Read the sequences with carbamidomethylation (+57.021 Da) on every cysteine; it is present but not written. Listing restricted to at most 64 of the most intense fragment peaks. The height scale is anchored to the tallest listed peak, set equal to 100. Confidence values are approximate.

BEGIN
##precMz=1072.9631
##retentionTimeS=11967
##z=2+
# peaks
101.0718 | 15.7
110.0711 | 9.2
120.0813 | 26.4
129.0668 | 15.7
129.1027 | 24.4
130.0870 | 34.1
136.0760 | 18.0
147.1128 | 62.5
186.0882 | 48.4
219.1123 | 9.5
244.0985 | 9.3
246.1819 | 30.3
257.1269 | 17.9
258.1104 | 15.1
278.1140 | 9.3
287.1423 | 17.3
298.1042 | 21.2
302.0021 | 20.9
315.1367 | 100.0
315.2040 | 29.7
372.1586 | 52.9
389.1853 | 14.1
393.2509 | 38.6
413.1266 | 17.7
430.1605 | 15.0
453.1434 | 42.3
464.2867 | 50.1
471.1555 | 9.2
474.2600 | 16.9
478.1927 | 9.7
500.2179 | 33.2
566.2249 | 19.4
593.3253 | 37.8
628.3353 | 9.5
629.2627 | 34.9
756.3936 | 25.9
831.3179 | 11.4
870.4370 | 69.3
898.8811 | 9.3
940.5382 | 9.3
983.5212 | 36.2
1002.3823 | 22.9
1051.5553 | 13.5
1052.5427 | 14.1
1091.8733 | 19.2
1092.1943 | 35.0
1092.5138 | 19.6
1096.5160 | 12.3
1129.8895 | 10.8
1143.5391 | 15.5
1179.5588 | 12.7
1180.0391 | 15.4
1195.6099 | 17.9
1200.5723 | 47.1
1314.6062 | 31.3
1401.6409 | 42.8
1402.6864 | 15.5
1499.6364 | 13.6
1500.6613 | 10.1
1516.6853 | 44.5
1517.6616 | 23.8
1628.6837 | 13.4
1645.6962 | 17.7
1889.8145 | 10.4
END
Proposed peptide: not identified
Observed mass: 2143.912 Da

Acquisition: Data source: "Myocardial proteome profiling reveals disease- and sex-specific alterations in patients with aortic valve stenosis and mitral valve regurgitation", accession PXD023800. Sample from Homo sapiens. Digested with trypsin. The peptide ions were fragmented by HCD.